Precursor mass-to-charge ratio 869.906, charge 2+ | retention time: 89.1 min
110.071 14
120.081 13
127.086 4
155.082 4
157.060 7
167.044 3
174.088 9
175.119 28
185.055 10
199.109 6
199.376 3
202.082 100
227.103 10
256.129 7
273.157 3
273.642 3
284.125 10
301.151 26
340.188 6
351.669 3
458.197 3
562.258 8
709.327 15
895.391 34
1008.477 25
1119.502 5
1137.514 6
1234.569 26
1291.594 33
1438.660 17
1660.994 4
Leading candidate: SNVFGPELGEFSNADR, 99%
Modifications: none | Theoretical neutral mass: 1737.7958 Da | Share of listed intensity explained: 91% | Cleavages seen: 10 of 15 | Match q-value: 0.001
Interpreted peaks: y1 +R 175.12; y5 562.26; y6 +F 709.33; y8 +GE 895.39; y9 +L 1008.48; y10 +E 1137.51; y11 +P 1234.57; y12 +G 1291.59; y13 +F 1438.66; b2 +SN 202.08; b3 +V 301.15; y4-NH3 458.20; y10-H2O 1119.50; b2-NH3 185.06; b3-NH3 284.13; a2 174.09; a3 273.16; internal-GP-CO 127.09; internal-GP 155.08; internal-PE-CO 199.11; internal-PE 227.10; internal-PEL 340.19; imm F 120.08

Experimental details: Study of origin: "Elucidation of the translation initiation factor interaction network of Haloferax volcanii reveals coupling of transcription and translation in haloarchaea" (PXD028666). The sample is from Haloferax volcanii. Recorded for this sample: material: cytoplasmic extract, nickel affinity eluate; extract: His6-tag co-affinity isolation, tryptic digest. Enzymatic digestion was performed using trypsin. For these measurements the instrument was LTQ Orbitrap Velos and fragmentation was done by HCD.